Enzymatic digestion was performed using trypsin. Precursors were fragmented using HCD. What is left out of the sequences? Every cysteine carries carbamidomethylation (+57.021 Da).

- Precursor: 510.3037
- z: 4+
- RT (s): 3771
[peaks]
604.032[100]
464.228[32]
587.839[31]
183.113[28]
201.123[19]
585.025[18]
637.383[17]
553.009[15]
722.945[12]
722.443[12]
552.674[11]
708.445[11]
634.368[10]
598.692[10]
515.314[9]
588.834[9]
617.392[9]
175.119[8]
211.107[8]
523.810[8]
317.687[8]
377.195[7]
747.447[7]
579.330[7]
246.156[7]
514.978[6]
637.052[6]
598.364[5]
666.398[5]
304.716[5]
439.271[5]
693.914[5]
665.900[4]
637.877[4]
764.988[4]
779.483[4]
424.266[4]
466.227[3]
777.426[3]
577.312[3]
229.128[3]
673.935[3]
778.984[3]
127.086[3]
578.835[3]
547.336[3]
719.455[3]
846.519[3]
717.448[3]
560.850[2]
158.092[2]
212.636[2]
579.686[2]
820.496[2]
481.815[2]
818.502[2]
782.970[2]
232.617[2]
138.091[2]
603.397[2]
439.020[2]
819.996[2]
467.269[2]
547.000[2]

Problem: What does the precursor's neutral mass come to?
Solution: In daltons, 2037.186, from (m/z − 1.00728) × 4.

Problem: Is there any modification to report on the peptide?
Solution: No, nothing to report.

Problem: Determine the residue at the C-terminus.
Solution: That is arginine (R).

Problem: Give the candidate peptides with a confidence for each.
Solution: {"EVGPLRLVQLRSLISMAR": "99%"}

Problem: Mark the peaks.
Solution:
y1+	175.119
y2+	246.156
y3+	377.195
y4+	464.228
y4++	232.617
y5+	577.312
y7+	777.426
y8++	467.269
y9++	523.810
y10++	587.839
y12++	693.914
y13+++	514.978
y14+++	552.674
y15+++	585.025
y15++++	439.020
y16+++	604.032
y17+++	637.052
y1-NH3+	158.092
y2-NH3+	229.128
y10-H2O++	578.835
y10-NH3++	579.330
y14-NH3++	819.996
b2-H2O+	211.107
b6-H2O+	634.368
b6-H2O++	317.687
b7-H2O+	747.447
b8-H2O+	846.519
b12-H2O++	665.900
b12-NH3++	666.398
b13-H2O++	722.443
b14-H2O++	778.984
b14-NH3++	779.483
a2+	201.123
internal GPLR	424.266
y13+++ isotope	515.314
y14+++ isotope	553.009
b13-H2O++ isotope	722.945
y14-NH3++ isotope	820.496